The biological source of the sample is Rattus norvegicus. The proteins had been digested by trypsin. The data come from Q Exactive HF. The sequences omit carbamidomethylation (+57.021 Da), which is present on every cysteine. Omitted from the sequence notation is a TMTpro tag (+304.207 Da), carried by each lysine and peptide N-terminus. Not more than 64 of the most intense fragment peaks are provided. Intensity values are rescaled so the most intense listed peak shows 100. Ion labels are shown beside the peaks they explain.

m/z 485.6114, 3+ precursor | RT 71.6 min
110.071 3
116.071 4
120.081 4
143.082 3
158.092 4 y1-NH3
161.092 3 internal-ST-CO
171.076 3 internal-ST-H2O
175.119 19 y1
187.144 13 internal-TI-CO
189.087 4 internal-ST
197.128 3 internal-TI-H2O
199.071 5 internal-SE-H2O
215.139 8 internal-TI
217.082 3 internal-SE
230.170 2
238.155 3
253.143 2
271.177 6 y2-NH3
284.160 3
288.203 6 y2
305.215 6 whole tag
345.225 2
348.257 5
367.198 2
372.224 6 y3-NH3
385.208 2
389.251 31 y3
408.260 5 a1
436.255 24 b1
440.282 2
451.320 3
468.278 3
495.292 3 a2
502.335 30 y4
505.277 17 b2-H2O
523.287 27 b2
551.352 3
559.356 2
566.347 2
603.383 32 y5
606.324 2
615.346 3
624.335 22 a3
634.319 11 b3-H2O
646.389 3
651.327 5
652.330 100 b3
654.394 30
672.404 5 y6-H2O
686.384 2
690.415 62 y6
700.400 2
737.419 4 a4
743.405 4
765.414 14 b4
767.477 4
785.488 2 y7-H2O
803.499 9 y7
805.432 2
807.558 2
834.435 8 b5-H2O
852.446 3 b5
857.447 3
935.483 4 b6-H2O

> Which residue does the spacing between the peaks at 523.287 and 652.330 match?
Difference 129.043, in line with glutamate (E) (residue mass 129.043).

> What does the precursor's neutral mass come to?
Neutral mass: 1453.812 Da; formula: (m/z − 1.00728) × 3.

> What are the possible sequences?
1. MSELSTITLR: 99%

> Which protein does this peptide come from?
Pituitary adenylate cyclase-activating polypeptide type I receptor (Adcyap1r1, P32215), residues 396 to 405.

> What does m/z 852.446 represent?
m/z 852.446: b5, the first 5 residues (MSELS), charge 1+.

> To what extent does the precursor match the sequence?
Calc. m/z 485.6118, error -0.8 ppm.